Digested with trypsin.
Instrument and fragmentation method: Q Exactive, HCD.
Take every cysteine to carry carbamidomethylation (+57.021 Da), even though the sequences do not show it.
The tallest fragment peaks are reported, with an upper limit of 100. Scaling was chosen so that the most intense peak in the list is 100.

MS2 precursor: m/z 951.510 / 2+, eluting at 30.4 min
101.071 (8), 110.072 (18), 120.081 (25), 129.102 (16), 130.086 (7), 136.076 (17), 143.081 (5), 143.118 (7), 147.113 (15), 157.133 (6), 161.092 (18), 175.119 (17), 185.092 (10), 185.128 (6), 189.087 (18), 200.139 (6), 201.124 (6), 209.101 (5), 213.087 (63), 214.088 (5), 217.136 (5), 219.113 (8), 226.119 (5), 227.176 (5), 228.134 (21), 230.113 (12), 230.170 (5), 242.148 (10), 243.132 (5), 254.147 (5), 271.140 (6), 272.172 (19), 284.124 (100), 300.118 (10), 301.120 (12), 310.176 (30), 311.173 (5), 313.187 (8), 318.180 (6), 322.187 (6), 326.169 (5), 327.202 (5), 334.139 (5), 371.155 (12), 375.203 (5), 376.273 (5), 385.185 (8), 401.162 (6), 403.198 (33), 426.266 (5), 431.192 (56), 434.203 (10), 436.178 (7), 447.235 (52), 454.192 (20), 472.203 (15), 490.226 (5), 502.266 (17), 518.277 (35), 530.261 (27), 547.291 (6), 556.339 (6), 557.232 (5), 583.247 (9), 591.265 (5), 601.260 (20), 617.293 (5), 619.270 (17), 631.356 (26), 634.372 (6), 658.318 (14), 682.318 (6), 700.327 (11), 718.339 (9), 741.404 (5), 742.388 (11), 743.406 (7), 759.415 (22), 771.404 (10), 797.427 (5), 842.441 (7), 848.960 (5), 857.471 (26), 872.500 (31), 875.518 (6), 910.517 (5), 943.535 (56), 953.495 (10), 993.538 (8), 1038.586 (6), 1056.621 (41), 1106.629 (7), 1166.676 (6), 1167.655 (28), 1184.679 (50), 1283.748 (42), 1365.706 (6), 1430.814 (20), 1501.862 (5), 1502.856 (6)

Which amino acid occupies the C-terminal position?
K (lysine).

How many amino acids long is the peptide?
The peptide has 17 residues.

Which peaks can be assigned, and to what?
101.07 imm Q, 110.07 imm H, 120.08 imm F, 129.10 y1-H2O, 130.09 y1-NH3, 136.08 imm Y, 147.11 y1, 157.13 internal LA-CO, 161.09 a2, 185.09 internal SP, 185.13 internal LA, 189.09 b2, 200.14 internal VQ-CO, 213.09 internal PD, 214.09 internal PD 13C, 219.11 internal AF, 228.13 internal VQ, 242.15 internal QL, 284.12 internal PDA, 300.12 internal SPD, 310.18 y2, 313.19 internal QLA, 318.18 internal AFV, 322.19 internal LAH, 334.14 internal DAF, 371.16 internal SPDA, 375.20 internal FVQ, 401.16 b4, 431.19 internal PDAF, 447.24 y3, 454.19 b5-H2O, 472.20 b5, 518.28 y4, 530.26 internal PDAFV, 601.26 b6-H2O, 619.27 b6, 631.36 y5, 658.32 internal PDAFVQ, 700.33 b7-H2O, 718.34 b7, 742.39 y6-NH3, 759.42 y6, 848.96 y15-NH3^2, 857.47 y15^2, 872.50 y7, 943.54 y8, 1056.62 y9, 1167.66 y10-NH3, 1184.68 y10, 1283.75 y11, 1430.81 y12, 1501.86 y13, 1502.86 y13 13C

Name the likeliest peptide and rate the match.
TSPDAFVQLALQLAHYK
Reliability: very high

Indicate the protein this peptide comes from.
Carnitine O-palmitoyltransferase 1, liver isoform (CPT1A, P50416), residues 564 to 580.